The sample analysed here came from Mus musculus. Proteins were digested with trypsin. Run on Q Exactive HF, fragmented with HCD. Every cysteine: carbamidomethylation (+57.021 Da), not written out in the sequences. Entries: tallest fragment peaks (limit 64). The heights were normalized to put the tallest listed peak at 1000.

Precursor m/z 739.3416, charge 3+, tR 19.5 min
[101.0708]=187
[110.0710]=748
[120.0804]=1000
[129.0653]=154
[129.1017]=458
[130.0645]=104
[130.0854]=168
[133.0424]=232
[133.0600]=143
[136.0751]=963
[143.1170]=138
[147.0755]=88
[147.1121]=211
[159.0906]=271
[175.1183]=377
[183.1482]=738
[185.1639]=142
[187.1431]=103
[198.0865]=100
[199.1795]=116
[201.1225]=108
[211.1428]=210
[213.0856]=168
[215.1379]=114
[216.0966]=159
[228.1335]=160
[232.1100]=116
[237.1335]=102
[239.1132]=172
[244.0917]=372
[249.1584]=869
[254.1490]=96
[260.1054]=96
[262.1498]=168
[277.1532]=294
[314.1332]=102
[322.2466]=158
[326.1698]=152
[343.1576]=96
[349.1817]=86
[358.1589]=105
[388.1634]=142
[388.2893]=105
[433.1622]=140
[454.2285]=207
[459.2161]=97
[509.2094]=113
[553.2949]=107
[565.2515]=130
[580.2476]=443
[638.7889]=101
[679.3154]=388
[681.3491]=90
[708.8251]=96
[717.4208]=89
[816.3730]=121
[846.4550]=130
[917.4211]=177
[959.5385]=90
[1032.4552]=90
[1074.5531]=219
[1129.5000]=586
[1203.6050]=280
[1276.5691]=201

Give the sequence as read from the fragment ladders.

Precursor m/z 739.3416, charge 3+, neutral mass 2215.003 Da.

y series from the C-terminal end, starting value H2O + H+ (19.018):
y1 175.1183: +156.1005 = R
y2 262.1498: +87.0315 = S
y3 349.1817: +87.0319 = S
y4 509.2094: +160.0277 = C(+57.02)
y5 580.2476: +71.0382 = A
y6 679.3154: +99.0678 = V
y7 816.3730: +137.0576 = H
y8 917.4211: +101.0481 = T
y9 1032.4552: +115.0341 = D
y10 1129.5000: +97.0448 = P
y11 1276.5691: +147.0691 = F
Spacing between the final y ion and MH+: 939.44 = unidentified residues

Stepping through the b ions from the N-terminus, beginning from a proton (1.007):
b2 211.1428: +210.1355 = a mass that would fit L/I + P
b3 326.1698: +115.0270 = D
b4 454.2285: +128.0587 = Q
b5 553.2949: +99.0664 = V
b6 681.3491: +128.0542 = Q

b 681.3491 plus y 1276.5691 differs from the neutral mass plus two protons by 259.10 = a mass that would fit C(+57.02) + V, or M + Q

Combined: [gap 210.1355]DQVQ[gap 259.10]FPDTHVACSSR. These steps give only the mass of each gap.

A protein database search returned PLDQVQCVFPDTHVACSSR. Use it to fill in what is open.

210.1355 = PL (calculated 210.137)
259.10 = C(+57.02)V (calculated 259.099)
Its calculated mass is 2215.015 Da, and the precursor gives 2215.003.

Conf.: 99%
Assigned peaks: 101.0708 immonium Q; 110.0710 immonium H; 120.0804 immonium F; 133.0424 immonium C(cam); 175.1183 y1; 183.1482 a2; 211.1428 b2; 213.0856 int. PD; 216.0966 int. DQ-CO; 228.1335 int. QV; 232.1100 int. CV-CO; 237.1335 int. HV; 239.1132 int. TH; 244.0917 int. DQ; 260.1054 int. CV; 262.1498 y2; 314.1332 int. PDT; 326.1698 b3; 343.1576 int. DQV; 349.1817 y3; 388.1634 int. VQC; 454.2285 b4; 459.2161 y8 2+; 509.2094 y4; 553.2949 b5; 565.2515 y10 2+; 580.2476 y5; 638.7889 y11 2+; 679.3154 y6; 681.3491 b6; 816.3730 y7; 917.4211 y8; 1032.4552 y9; 1129.5000 y10; 1276.5691 y11